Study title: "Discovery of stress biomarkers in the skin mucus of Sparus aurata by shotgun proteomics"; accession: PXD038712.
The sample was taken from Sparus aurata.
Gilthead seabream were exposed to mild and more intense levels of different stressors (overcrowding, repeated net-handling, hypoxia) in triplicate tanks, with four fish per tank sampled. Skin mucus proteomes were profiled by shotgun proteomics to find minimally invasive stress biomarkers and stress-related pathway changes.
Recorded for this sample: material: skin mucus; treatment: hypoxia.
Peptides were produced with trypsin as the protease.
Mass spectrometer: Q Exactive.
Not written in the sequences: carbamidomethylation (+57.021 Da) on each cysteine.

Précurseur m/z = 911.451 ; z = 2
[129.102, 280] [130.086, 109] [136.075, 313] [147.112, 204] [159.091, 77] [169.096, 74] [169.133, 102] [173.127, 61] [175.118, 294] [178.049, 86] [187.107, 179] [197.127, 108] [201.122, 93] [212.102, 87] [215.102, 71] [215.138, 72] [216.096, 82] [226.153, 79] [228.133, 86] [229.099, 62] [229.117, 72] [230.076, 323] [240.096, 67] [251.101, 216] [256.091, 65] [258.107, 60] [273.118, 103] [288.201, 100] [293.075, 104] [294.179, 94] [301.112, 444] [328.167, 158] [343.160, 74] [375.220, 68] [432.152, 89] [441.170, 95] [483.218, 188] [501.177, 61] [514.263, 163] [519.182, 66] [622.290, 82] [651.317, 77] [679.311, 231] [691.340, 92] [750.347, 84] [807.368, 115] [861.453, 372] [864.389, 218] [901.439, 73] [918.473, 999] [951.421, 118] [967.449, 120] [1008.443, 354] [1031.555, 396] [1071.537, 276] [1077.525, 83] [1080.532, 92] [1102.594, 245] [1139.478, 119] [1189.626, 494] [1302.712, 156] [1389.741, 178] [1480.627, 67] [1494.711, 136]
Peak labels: y1 175.118 | y5 651.317 | y7 861.453 | y8 918.473 | y9 1031.555 | y10 1102.594 | y11 1189.626 | y12 1302.712 | y13 1389.741 | b2 230.076 | b3 301.112 | b4 432.152 | b5 519.182 | y8-17 901.439 | b5-18 501.177 | a3 273.118 | internal SL-28 173.127 | internal SL 201.122 | internal IN 228.133
Suggested sequence: DNAMSLSAIGPINNFTR selected as M+1
ID confidence: probable
Elemental formula: C77H125N23O26S
Monoisotopic mass: 1819.8887 Da
Explained intensity: 45%
Backbone bonds with an ion: 11 of 16
Residues the ladder does not order: D1-N2, P11-I12, N13-T16